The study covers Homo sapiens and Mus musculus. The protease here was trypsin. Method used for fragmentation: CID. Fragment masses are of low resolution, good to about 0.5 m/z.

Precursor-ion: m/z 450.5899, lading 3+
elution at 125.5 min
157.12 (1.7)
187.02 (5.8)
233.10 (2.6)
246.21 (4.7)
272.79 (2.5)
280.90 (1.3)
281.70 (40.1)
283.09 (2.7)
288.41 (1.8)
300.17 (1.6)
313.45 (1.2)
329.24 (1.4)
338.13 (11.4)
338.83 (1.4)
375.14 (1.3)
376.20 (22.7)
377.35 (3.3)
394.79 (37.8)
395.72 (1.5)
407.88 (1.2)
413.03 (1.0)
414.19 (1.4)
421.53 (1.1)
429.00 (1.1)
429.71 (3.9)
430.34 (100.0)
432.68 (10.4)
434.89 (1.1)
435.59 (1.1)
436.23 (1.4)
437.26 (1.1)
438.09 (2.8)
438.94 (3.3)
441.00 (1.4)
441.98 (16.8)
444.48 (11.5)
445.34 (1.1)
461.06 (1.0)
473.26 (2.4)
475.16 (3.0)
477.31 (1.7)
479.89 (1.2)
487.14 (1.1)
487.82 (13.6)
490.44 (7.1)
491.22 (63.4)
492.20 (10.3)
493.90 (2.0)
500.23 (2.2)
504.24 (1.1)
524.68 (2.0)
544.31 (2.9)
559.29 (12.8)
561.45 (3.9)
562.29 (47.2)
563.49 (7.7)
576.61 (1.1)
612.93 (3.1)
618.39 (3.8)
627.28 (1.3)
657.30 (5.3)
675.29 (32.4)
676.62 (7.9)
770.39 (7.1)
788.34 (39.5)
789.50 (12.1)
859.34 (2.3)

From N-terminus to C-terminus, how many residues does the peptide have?
Residue count: 10.

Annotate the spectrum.
376.20 [y_1] | 491.22 [y_2] | 246.21 [y_2++] | 562.29 [y_3] | 559.29 [y_8++] | 233.10 [b_2] | 475.16 [b_4] | 281.70 [b_5++] | 788.34 [b_7] | 859.34 [b_8] | 430.34 [b_8++] | 487.82 [b_9++] | 473.26 [y_2-H2O] | 544.31 [y_3-H2O] | 338.13 [b_6++ or y_4++] | 394.79 [b_7++ or y_5++] | 675.29 [b_6 or y_4] | 444.48 [precursor-H2O+++] | 377.35 [y_1 isotope] | 492.20 [y_2 isotope] | 563.49 [y_3 isotope] | 789.50 [b_7 isotope]

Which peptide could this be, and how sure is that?
TMLESLIADK[TMT6plex]
Est. probability: 99%

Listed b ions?
b2, b4, b5, b7, b8 and b9.

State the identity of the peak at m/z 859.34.
That peak, m/z 859.34, is b_8: the first 8 residues (TMLESLIA), charge 1+.

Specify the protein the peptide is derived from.
Cytoplasmic FMR1-interacting protein 1 (CYFIP1, Q7L576, Homo sapiens), residues 564 to 573; number of other genes with the same peptide: 3.